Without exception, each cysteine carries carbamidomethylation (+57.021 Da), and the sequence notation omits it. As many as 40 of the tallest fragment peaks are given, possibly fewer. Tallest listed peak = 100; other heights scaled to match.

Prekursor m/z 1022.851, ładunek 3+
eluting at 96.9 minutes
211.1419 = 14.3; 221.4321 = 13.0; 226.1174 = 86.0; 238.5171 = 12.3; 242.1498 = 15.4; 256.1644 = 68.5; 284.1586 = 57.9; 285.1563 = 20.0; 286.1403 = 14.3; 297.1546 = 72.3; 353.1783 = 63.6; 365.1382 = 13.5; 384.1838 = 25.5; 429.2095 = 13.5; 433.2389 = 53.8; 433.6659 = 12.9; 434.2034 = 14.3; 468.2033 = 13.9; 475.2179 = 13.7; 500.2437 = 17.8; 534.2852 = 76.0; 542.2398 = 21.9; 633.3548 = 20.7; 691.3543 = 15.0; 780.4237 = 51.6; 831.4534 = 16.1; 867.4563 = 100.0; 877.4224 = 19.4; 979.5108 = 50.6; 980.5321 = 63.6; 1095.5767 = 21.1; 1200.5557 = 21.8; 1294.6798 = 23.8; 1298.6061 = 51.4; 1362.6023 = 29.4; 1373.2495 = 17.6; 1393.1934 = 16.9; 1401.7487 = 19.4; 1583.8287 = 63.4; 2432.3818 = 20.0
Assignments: 867.46 [y9], 226.12 [int PQ], 534.29 [y6], 297.15 [int PQA], 256.16 [a3], 980.53 [y10], 1583.83 [y16], 284.16 [b3], 433.24 [y5], 780.42 [y8], 384.18 [int PQAS], 1294.68 [y13], 633.35 [y7]
Peptide call: (+42.01)-AAVPQASWNTGSTAVSTTNSLLSFVTGGATK (prob. 90%)
Mods: acetylation on the N-terminus | Chemical formula: C133H212N36O47 | Theoretical neutral mass: 3065.5306 Da | Explained intensity: 57% | Cleavages seen: 9 of 30 | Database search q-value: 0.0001 | Species: Phaeodactylum tricornutum | Observed mass: 3065.531 Da | Order not fixed by the main ion series: A1-V3, P4-V15, S16-T18, N19-L21, G27-K31

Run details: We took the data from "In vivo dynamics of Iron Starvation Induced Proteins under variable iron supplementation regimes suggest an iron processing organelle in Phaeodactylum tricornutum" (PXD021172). The sample is from Phaeodactylum tricornutum. Sample conditions: material: cells. Enzymatic digestion was performed using trypsin. The measurements were made on Q Exactive Plus.